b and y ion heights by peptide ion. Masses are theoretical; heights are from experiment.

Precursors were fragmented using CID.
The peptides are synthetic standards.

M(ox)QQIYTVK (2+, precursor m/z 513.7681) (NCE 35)
147.113 3 y1
246.181 15 y2
276.101 33 b2
312.192 1 y5^2
347.229 43 y3
376.221 1 y6^2
404.160 32 b3
440.250 1 y7^2
510.292 1 y4
517.244 2 b4
623.376 67 y5
680.307 13 b5
751.435 100 y6
781.355 6 b6
879.493 8 y7
880.423 12 b7

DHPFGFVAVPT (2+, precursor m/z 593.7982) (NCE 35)
217.118 45 y2
253.093 1 b2
277.622 1 b5^2
316.187 2 y3
350.146 1 b3
387.224 1 y4
436.208 1 b8^2
485.743 5 b9^2
486.292 5 y5
497.214 1 b4
534.269 3 b10^2
536.285 1 y10^2
554.236 1 b5
633.361 1 y6
690.382 1 y7
701.304 1 b6
800.373 2 b7
871.410 4 b8
934.503 1 y9
970.478 100 b9

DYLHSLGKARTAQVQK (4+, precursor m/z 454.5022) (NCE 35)
138.089 1 y2^2
147.113 4 y1
275.171 1 y2
279.098 15 b2
301.179 1 y8^3
305.496 1 b8^3
329.175 1 b9^3
337.695 2 y6^2
362.884 5 y10^3
365.182 2 b6^2
374.240 3 y3
381.209 2 b10^3
392.182 3 b3
400.579 3 y11^3
414.891 3 b11^3
429.589 17 y12^3
438.570 5 b12^3
475.276 100 y13^3
481.256 4 b13^3
493.259 1 b9^2
502.298 5 y4
515.312 4 y9^2
529.241 3 b4
543.823 17 y10^2
556.965 7 b15^3
567.325 9 y15^3
573.336 2 y5
600.365 8 y11^2
616.273 3 b5
621.833 1 b11^2
643.881 34 y12^2
657.352 1 b12^2
674.383 2 y6
712.410 4 y13^2
721.381 6 b13^2
729.357 1 b6
768.952 1 y14^2
770.915 6 b14^2
786.378 1 b7
830.484 1 y7
901.521 1 y8
914.473 1 b8
985.510 1 b9
1029.616 1 y9
1141.611 1 b10

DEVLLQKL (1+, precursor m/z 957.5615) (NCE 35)
344.145 83 b3
388.255 23 y3
457.229 100 b4
501.340 39 y4
570.313 92 b5
614.424 39 y5
698.372 57 b6
713.492 46 y6
826.467 18 b7
842.535 50 y7

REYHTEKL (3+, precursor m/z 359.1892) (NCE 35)
132.102 9 y1
195.123 1 y3^2
245.647 3 y4^2
260.197 8 y2
286.151 45 b2
293.640 41 b4^2
314.177 7 y5^2
344.164 33 b5^2
389.239 5 y3
395.708 55 y6^2
408.685 21 b6^2
449.214 19 b3
460.230 1 y7^2
472.733 100 b7^2
490.287 39 y4
586.273 6 b4
627.346 1 y5
687.321 3 b5
790.409 1 y6
816.363 5 b6

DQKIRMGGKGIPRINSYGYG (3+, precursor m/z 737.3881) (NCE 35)
239.103 4 y2
243.140 1 b4^2
244.093 2 b2
296.124 2 y3
321.190 1 b5^2
372.188 1 b3
415.221 1 b7^2
459.187 2 y4
465.227 2 y8^2
485.272 2 b4
507.779 13 b9^2
536.290 7 b10^2
546.219 2 y5
570.296 9 y10^2
592.832 34 b11^2
641.358 3 b12^2
641.373 3 b5
660.262 2 y6
691.365 16 y13^2
719.409 31 b13^2
772.413 2 b6
773.346 2 y7
775.951 2 b14^2
785.396 1 y15^2
829.435 10 b7
832.972 9 b15^2
863.446 7 y16^2
876.489 5 b16^2
886.456 3 b8
919.988 16 y17^2
929.448 13 y8
958.020 30 b17^2
984.036 18 y18^2
986.531 100 b18^2
1014.551 3 b9
1026.500 29 y9
1048.065 1 y19^2
1068.063 2 b19^2
1071.573 1 b10
1139.584 2 y10
1184.657 2 b11
1196.606 6 y11
1281.710 1 b12
1324.701 1 y12
1381.722 1 y13
1438.744 1 y14

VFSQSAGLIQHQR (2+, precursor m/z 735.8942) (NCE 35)
247.144 10 b2
303.178 19 y2
334.176 4 b3
397.735 2 y6^2
426.246 8 y7^2
440.236 44 y3
462.235 6 b4
505.281 16 y9^2
549.267 10 b5
568.295 77 y4
569.310 23 y10^2
612.826 100 y11^2
620.304 4 b6
677.325 10 b7
681.379 78 y5
686.360 40 y12^2
790.409 14 b8
794.463 21 y6
851.485 96 y7
903.493 16 b9
922.522 48 y8
1009.554 64 y9
1031.552 5 b10
1137.612 3 y10
1168.611 31 b11
1224.644 15 y11
1296.670 13 b12

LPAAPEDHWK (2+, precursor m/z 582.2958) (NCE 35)
211.144 18 b2
282.181 29 b3
333.192 28 y2
353.218 86 b4
416.203 7 b8^2
450.271 12 b5
470.251 53 y3
509.243 15 b9^2
579.314 1 b6
694.341 29 b7
811.373 100 y6
831.400 16 b8
882.410 21 y7
953.448 26 y8
1017.479 3 b9
1050.500 1 y9

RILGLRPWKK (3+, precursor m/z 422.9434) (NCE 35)
138.108 1 y2^2
147.113 6 y1
192.142 1 b3^2
231.147 1 y3^2
270.192 1 b2
275.208 2 y2
277.195 1 b5^2
279.674 1 y4^2
355.245 5 b6^2
383.277 1 b3
414.266 8 y6^2
440.298 1 b4
461.287 1 y3
496.811 10 b8^2
499.319 1 y8^2
553.382 1 b5
555.861 1 y9^2
558.340 17 y4
560.859 100 b9^2
709.483 1 b6
714.441 1 y5
806.536 1 b7
827.525 1 y6
884.547 1 y7
992.615 1 b8
997.631 1 y8
1120.710 1 b9

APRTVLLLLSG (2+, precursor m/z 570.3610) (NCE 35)
163.071 1 y2
169.097 1 b2
263.161 1 b5^2
276.155 8 y3
319.703 1 b6^2
325.198 2 b3
376.245 1 b7^2
389.239 5 y4
426.246 3 b4
432.787 39 b8^2
486.316 2 y9^2
489.329 100 b9^2
502.324 3 y5
525.314 8 b5
532.845 87 b10^2
615.408 2 y6
638.398 4 b6
714.476 2 y7
751.482 13 b7
815.524 1 y8
864.567 31 b8
971.625 1 y9
977.651 11 b9
1064.683 1 b10

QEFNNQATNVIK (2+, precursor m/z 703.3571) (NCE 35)
258.108 24 b2
260.197 15 y2
359.265 38 y3
387.229 5 y7^2
405.177 10 b3
444.251 12 y8^2
473.308 24 y4
501.272 34 y9^2
519.220 17 b4
574.356 69 y5
574.807 69 y10^2
633.263 10 b5
639.328 27 y11^2
645.393 71 y6
761.321 6 b6
773.452 32 y7
887.495 100 y8
933.406 6 b8
1001.537 19 y9
1047.449 6 b9
1146.517 8 b10
1148.606 29 y10
1259.601 8 b11

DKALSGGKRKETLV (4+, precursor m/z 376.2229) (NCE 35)
118.086 4 y1
158.087 1 b3^2
214.629 1 b4^2
231.170 1 y2
244.129 3 b2
249.157 1 y6^3
253.145 1 b8^3
258.145 1 b5^2
286.656 1 b6^2
295.181 1 y5^2
305.179 1 b9^3
310.863 1 y8^3
315.166 3 b3
329.870 2 y9^3
332.218 2 y3
347.877 20 b10^3
358.880 6 y10^3
390.891 1 b11^3
396.575 1 y11^3
420.254 9 y12^3
424.574 14 b12^3
428.250 4 b4
461.261 1 y4
462.268 100 b13^3
465.790 2 y8^2
494.301 9 y9^2
515.282 3 b5
521.312 1 b10^2
537.817 9 y10^2
572.304 2 b6
585.833 1 b11^2
589.356 1 y5
594.359 1 y11^2
629.878 1 y12^2
745.457 1 y6
757.420 1 b8

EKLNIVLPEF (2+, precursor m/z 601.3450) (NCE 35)
258.145 1 b2
295.129 1 y2
371.229 2 b3
392.182 100 y3
405.758 1 b7^2
454.284 1 b8^2
485.272 2 b4
505.266 62 y4
518.805 7 b9^2
536.824 1 y9^2
604.334 1 y5
697.424 32 b6
717.418 2 y6
810.508 70 b7
831.461 1 y7
907.561 1 b8
944.545 4 y8
1036.604 7 b9
1072.640 1 y9